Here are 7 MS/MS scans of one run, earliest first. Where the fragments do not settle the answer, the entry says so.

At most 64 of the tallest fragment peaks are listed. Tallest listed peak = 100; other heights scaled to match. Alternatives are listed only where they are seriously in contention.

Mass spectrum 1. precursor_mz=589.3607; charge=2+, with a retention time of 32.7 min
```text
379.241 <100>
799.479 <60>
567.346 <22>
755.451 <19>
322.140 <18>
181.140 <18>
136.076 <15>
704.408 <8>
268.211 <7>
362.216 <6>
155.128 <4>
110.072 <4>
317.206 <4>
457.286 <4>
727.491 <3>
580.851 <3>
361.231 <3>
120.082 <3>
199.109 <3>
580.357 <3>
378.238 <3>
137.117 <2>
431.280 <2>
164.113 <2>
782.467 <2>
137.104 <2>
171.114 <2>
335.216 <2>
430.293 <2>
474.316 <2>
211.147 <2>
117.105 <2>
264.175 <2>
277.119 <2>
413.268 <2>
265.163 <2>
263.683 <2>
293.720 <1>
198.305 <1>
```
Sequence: TPLR[Label:13C(6)]PLDPTR[Label:13C(6)]
Certainty: likely, 70%
Not ruled out: nothing close
Interpreted peaks: 164.113 = y1-NH3, 171.114 = a2, 181.140 = y1, 199.109 = b2, 211.147 = internal PL, 264.175 = y2-H2O, 265.163 = y2-NH3, 361.231 = y3-H2O, 362.216 = y3-NH3, 379.241 = y3, 457.286 = b4-NH3, 474.316 = b4, 580.357 = precursor-H2O^2+, 580.851 = precursor-NH3^2+, 704.408 = y6, 799.479 = b7

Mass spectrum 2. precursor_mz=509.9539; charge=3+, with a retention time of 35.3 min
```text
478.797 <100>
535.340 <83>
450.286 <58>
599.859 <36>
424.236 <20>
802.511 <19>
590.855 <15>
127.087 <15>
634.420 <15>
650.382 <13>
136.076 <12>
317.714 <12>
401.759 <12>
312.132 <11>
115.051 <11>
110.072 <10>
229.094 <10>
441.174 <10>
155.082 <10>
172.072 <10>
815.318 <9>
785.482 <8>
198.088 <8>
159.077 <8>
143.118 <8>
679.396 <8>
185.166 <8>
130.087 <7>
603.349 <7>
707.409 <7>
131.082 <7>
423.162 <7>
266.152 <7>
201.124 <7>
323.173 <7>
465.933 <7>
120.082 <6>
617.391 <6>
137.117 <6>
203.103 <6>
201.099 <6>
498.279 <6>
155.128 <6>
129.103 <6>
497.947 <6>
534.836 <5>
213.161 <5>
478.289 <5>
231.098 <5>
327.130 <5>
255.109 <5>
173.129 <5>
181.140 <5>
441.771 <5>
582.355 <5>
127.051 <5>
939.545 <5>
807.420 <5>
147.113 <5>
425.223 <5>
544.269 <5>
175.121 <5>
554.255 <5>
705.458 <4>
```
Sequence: GGGGTELGPPAPPR[Label:13C(6)]PR[Label:13C(6)]
Certainty: confident, 99%
Not ruled out: nothing close
PTMs: a heavy SILAC label on R14 and a heavy SILAC label on R16; Intensity explained: 70%; Stretches of unproven order: P12-P15
Interpreted peaks: 115.051 = b2, 127.087 = internal GP-CO, 131.082 = internal GT-CO, 155.082 = internal GP, 159.077 = internal GT, 172.072 = b3, 181.140 = y1, 201.099 = a4, 203.103 = internal TE-CO, 229.094 = b4, 231.098 = internal TE, 266.152 = internal PPA, 312.132 = b5-H2O, 317.714 = y5^2+, 323.173 = internal GPPA, 401.759 = y7^2+, 441.174 = b6-H2O, 441.771 = y8-NH3^2+, 450.286 = y8^2+, 478.797 = y9^2+, 535.340 = y10^2+, 554.255 = b7-H2O, 590.855 = y11-H2O^2+, 599.859 = y11^2+, 617.391 = y5-NH3, 634.420 = y5, 650.382 = y12^2+, 705.458 = y6, 707.409 = y14^2+, 785.482 = y7-NH3, 802.511 = y7

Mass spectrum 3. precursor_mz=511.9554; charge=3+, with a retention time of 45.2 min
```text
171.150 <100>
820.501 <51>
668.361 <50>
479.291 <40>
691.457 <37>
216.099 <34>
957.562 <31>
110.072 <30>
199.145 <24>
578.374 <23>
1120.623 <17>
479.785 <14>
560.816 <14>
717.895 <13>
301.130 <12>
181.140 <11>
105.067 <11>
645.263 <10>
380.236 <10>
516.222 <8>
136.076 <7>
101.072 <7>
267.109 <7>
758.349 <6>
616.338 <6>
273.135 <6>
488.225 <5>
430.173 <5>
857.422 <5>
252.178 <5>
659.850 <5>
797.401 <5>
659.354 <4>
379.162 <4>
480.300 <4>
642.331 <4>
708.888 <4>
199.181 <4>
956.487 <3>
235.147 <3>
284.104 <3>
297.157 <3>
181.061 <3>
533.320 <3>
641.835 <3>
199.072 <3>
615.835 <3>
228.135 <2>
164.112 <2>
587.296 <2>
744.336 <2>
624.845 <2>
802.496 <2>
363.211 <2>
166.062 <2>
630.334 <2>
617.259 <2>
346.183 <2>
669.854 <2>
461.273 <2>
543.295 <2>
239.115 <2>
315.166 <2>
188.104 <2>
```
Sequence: VVSQYHELVVQAR[Label:13C(6)]
Certainty: confident, 99%
Not ruled out: nothing close
PTMs: a heavy SILAC label on R13; Intensity explained: 79%; Stretches of unproven order: none
Interpreted peaks: 101.072 = Imm-Q, 110.072 = Imm-H, 136.076 = Imm-Y, 164.112 = y1-NH3, 171.150 = a2, 181.140 = y1, 188.104 = internal SQ-CO, 199.145 = b2, 216.099 = internal SQ, 228.135 = internal VQ, 239.115 = internal HE-CO, 252.178 = y2, 267.109 = internal HE, 273.135 = internal YH-CO, 297.157 = internal VSQ-H2O, 301.130 = internal YH, 315.166 = internal VSQ, 363.211 = y3-NH3, 379.162 = internal SQY, 380.236 = y3, 430.173 = internal YHE, 516.222 = internal SQYH, 560.816 = y9^2+, 578.374 = y5, 615.835 = y10-H2O^2+, 616.338 = y10-NH3^2+, 624.845 = y10^2+, 659.354 = y11-H2O^2+, 659.850 = y11-NH3^2+, 668.361 = y11^2+, 691.457 = y6, 708.888 = y12-H2O^2+, 717.895 = y12^2+, 802.496 = y7-H2O, 820.501 = y7, 956.487 = b8, 957.562 = y8, 1120.623 = y9

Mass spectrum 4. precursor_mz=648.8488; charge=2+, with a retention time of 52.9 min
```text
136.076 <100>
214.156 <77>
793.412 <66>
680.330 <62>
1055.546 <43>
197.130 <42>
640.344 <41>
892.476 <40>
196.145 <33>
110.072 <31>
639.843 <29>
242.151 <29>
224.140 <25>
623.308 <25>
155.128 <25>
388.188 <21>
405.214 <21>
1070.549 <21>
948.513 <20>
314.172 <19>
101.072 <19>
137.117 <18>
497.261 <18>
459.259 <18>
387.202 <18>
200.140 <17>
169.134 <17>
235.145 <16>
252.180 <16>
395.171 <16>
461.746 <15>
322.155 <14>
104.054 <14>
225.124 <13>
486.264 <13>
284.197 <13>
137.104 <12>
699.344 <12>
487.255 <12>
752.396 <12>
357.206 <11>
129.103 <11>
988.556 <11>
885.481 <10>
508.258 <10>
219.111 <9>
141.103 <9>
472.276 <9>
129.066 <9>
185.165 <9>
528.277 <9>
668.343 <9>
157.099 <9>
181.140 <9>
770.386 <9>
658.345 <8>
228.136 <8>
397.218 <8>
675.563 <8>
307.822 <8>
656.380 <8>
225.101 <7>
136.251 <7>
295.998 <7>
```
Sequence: QLYVLGHEAMK[Label:13C(6)15N(2)]
Certainty: confident, 99%
Not ruled out: nothing close
PTMs: a heavy SILAC label on K11; Intensity explained: 63%; Stretches of unproven order: Q1-L2, H7-E8, A9-M10
Interpreted peaks: 101.072 = a1, 104.054 = Imm-M, 110.072 = Imm-H, 136.076 = Imm-Y, 137.117 = y1-H2O, 155.128 = y1, 214.156 = a2, 224.140 = b2-H2O, 225.124 = b2-NH3, 242.151 = b2, 357.206 = y3, 387.202 = b3-H2O, 388.188 = b3-NH3, 395.171 = internal GHEA, 397.218 = b7-H2O^2+, 405.214 = b3, 461.746 = b8-H2O^2+, 487.255 = b4-NH3, 497.261 = b9-H2O^2+, 528.277 = y9^2+, 623.308 = y5, 639.843 = precursor-H2O^2+, 640.344 = precursor-H2O^2+ iso1, 656.380 = b6-H2O, 680.330 = y6, 793.412 = y7, 892.476 = y8, 1055.546 = y9

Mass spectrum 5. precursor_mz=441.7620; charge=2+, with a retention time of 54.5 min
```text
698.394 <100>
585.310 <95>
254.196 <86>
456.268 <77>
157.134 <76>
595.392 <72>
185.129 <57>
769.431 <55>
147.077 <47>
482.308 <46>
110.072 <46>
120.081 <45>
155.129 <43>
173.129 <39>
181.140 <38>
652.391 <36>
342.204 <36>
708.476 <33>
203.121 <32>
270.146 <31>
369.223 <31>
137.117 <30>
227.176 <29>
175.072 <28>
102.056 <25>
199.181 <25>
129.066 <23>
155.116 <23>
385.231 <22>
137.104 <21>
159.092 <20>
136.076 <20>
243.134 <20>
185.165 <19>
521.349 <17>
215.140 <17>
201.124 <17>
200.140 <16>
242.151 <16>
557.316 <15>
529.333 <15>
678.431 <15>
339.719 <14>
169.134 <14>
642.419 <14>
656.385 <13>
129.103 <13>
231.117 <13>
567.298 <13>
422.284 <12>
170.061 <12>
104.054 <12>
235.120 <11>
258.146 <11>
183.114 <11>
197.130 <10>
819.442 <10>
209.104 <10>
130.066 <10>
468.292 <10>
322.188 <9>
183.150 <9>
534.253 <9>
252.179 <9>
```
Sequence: LAIEAGFR[Label:13C(6)]
Certainty: confident, 99%
Not ruled out: nothing close
PTMs: a heavy SILAC label on R8; Intensity explained: 33%; Stretches of unproven order: G6-F7
Interpreted peaks: 102.056 = Imm-E, 120.081 = Imm-F, 157.134 = a2, 181.140 = y1, 185.129 = b2, 385.231 = y3, 456.268 = y4, 567.298 = y5-H2O, 585.310 = y5, 698.394 = y6, 769.431 = y7

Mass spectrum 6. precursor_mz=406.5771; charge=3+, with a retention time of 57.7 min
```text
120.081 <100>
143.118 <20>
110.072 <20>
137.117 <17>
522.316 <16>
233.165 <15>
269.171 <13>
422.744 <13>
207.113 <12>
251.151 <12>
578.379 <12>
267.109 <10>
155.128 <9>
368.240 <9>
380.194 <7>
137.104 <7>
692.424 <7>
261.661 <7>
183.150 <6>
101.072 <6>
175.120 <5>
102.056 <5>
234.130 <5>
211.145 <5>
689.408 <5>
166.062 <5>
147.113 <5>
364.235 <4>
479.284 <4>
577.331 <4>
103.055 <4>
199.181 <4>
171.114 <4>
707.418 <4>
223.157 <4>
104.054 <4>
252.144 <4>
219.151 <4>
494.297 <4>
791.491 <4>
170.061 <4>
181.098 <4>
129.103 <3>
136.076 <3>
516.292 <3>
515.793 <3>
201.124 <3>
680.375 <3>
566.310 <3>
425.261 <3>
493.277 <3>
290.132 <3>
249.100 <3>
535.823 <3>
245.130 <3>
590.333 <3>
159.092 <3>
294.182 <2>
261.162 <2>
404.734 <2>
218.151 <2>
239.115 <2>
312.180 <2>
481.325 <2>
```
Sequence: FLLHEPIVNK[Label:13C(6)15N(2)]
Certainty: confident, 99%
Not ruled out: nothing close
PTMs: a heavy SILAC label on K10; Intensity explained: 62%; Stretches of unproven order: none
Interpreted peaks: 102.056 = Imm-E, 110.072 = Imm-H, 120.081 = Imm-F, 137.117 = y1-H2O, 155.128 = y1, 183.150 = internal PI-CO, 211.145 = internal PI, 223.157 = internal LH-CO, 233.165 = a2, 239.115 = internal HE-CO, 249.100 = internal HE-H2O, 251.151 = internal LH, 252.144 = y2-NH3, 261.162 = b2, 267.109 = internal HE, 269.171 = y2, 364.235 = internal LLH, 368.240 = y3, 380.194 = internal LHE, 422.744 = y7^2+, 479.284 = y8^2+, 481.325 = y4, 493.277 = internal LLHE, 535.823 = y9^2+, 578.379 = y5, 689.408 = y6-H2O, 707.418 = y6

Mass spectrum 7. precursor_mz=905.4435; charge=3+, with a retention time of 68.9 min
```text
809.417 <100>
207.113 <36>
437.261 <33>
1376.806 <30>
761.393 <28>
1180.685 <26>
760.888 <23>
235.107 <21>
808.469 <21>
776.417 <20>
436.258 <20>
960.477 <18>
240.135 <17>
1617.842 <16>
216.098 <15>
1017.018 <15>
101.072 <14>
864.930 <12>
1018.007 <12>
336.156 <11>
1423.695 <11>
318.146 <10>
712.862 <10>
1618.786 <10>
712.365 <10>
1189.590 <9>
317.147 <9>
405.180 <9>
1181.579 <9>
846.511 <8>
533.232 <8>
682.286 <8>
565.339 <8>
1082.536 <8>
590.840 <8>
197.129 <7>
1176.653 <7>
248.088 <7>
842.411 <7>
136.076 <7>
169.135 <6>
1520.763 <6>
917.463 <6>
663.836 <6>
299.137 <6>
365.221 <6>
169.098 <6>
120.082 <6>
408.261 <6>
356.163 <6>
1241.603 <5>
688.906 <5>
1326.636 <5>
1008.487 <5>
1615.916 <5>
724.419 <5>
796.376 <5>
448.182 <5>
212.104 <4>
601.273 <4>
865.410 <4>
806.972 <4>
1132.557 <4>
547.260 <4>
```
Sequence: SFTSQMLSSQPPPHGDLGAPQNPNAK[Label:13C(6)15N(2)]
Certainty: probable, 90%
Not ruled out: nothing close
PTMs: a heavy SILAC label on K26; Intensity explained: 66%; Stretches of unproven order: S1-F2, S4-Q5, S8-Q10, G15-A19, P20-N22, P23-K26
Interpreted peaks: 101.072 = Imm-Q, 120.082 = Imm-F, 169.098 = internal AP, 207.113 = a2, 212.104 = internal NP, 216.098 = internal SQ, 235.107 = b2, 299.137 = internal TSQ-H2O, 317.147 = internal TSQ, 318.146 = b3-H2O, 336.156 = b3, 405.180 = b4-H2O, 437.261 = y4, 448.182 = internal TSQM, 533.232 = b5-H2O, 601.273 = internal PPPHGD, 663.836 = y13^2+, 682.286 = b6, 712.365 = y14^2+, 712.862 = y14^2+ iso1, 760.888 = y15^2+, 761.393 = y15^2+ iso1, 776.417 = y7, 809.417 = y16^2+, 864.930 = y17-NH3^2+, 960.477 = y19^2+, 1008.487 = y20-NH3^2+, 1017.018 = y20^2+, 1082.536 = y21^2+, 1181.579 = y23-NH3^2+, 1189.590 = y12, 1423.695 = y14, 1520.763 = y15, 1617.842 = y16

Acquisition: Source species: Homo sapiens. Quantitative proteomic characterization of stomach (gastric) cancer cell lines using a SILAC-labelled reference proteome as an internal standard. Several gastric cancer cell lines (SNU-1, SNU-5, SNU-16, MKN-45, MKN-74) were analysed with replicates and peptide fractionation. Sample details: strain: SNU-16; material: cells; health: stomach cancer; fraction: fraction 6. The digesting enzyme was trypsin. The mass spectrometer used was Q Exactive, with HCD as the fragmentation method.